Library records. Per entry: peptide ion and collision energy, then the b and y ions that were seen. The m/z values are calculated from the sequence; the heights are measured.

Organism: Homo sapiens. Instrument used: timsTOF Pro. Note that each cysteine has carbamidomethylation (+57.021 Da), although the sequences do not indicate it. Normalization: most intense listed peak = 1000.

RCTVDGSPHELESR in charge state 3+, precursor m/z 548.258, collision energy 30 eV
1. 262.1510 671 [y2]
2. 385.6932 937 [y6^2]
3. 391.1936 835 [y3]
4. 418.1867 1000 [b3]
5. 434.2196 823 [y7^2]
6. 504.2776 671 [y4]
7. 505.7273 975 [b9^2]
8. 570.2485 607 [b10^2]
9. 632.2820 456 [b5]
10. 633.3203 658 [y5]
11. 663.8179 392 [y12^2]
12. 689.3035 633 [b6]
13. 691.3119 912 [b12^2]
14. 770.3792 722 [y6]
15. 776.3356 266 [b7]
16. 867.4319 139 [y7]

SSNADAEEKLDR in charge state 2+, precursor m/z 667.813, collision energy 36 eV
1. 289.1143 288 [b3]
2. 290.1459 425 [y2]
3. 360.1514 359 [b4]
4. 403.2299 274 [y3]
5. 475.1783 294 [b5]
6. 531.3250 288 [y4]
7. 546.2155 608 [b6]
8. 660.3675 307 [y5]
9. 675.2580 163 [b7]
10. 789.4101 1000 [y6]
11. 860.4472 353 [y7]
12. 975.4742 719 [y8]
13. 1045.4796 150 [b10]
14. 1046.5112 170 [y9]
15. 1160.5542 562 [y10]

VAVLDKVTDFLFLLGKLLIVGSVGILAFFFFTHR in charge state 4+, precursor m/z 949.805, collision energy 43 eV
1. 312.1779 628 [y2]
2. 383.2653 257 [b4]
3. 413.2256 705 [y3]
4. 427.7190 514 [y6^2]
5. 501.2532 209 [y7^2]
6. 536.7718 229 [y8^2]
7. 544.8030 467 [b10^2]
8. 560.2939 257 [y4]
9. 593.3138 524 [y9^2]
10. 626.3872 533 [b6]
11. 649.8558 457 [y10^2]
12. 678.3666 552 [y11^2]
13. 707.3624 209 [y5]
14. 725.4556 495 [b7]
15. 799.9276 1000 [y14^2]
16. 816.4740 667 [b15^2]
17. 854.4308 400 [y6]
18. 906.0038 400 [y16^2]
19. 937.0635 628 [b17^2]
20. 962.5458 457 [y17^2]
21. 993.6055 124 [b18^2]
22. 1001.4992 209 [y7]
23. 1050.1476 533 [b19^2]
24. 1072.5363 219 [y8]
25. 1099.6818 733 [b20^2]
26. 1171.7085 400 [b22^2]
27. 1185.6204 105 [y9]
28. 1201.6827 219 [b11]
29. 1249.7534 705 [b24^2]
30. 1348.7511 114 [b12]
31. 1574.9192 428 [b14]

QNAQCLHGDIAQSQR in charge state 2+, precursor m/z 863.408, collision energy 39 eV
1. 303.1775 828 [y2]
2. 314.1459 188 [b3]
3. 390.2096 188 [y3]
4. 442.2045 703 [b4]
5. 518.2681 1000 [y4]
6. 589.3052 328 [y5]
7. 702.3893 750 [y6]
8. 715.3192 672 [b6]
9. 852.3781 812 [b7]
10. 874.4377 703 [y8]
11. 1011.4966 344 [y9]
12. 1284.6113 547 [y11]
13. 1412.6699 156 [y12]
14. 1483.7070 500 [y13]

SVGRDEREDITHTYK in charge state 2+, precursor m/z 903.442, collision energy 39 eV
1. 400.2303 423 [b4]
2. 411.2238 366 [y3]
3. 515.2573 1000 [b5]
4. 548.2827 141 [y4]
5. 644.2998 535 [b6]
6. 649.3304 620 [y5]
7. 762.4145 634 [y6]
8. 877.4414 141 [y7]
9. 929.4435 718 [b8]
10. 1044.4705 563 [b9]
11. 1157.5546 338 [b10]
12. 1162.5851 718 [y9]
13. 1258.6022 437 [b11]
14. 1291.6277 690 [y10]

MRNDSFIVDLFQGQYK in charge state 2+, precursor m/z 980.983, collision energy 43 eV
1. 310.1761 583 [y2]
2. 495.2562 557 [y4]
3. 517.2188 709 [b4]
4. 623.3148 329 [y5]
5. 770.3832 734 [y6]
6. 963.4717 139 [b8]
7. 998.4942 1000 [y8]
8. 1078.4987 127 [b9]
9. 1191.5826 291 [b10]
10. 1338.6511 354 [b11]
11. 1466.7097 127 [b12]
12. 1651.7897 519 [b14]

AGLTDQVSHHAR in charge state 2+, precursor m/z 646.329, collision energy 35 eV
1. 246.1561 1000 [y2]
2. 383.2150 387 [y3]
3. 520.2739 938 [y4]
4. 586.2831 250 [b6]
5. 607.3059 700 [y5]
6. 685.3516 125 [b7]
7. 706.3743 750 [y6]
8. 834.4329 275 [y7]
9. 949.4598 725 [y8]
10. 1046.5013 350 [b10]
11. 1163.5916 700 [y10]

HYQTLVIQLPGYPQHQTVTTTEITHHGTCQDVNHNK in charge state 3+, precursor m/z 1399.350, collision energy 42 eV
1. 301.1295 375 [b2]
2. 530.2358 1000 [b4]
3. 611.3260 179 [y5]
4. 726.3529 786 [y6]
5. 742.3882 982 [b6]
6. 983.5309 732 [b8]
7. 1550.7181 411 [y27^2]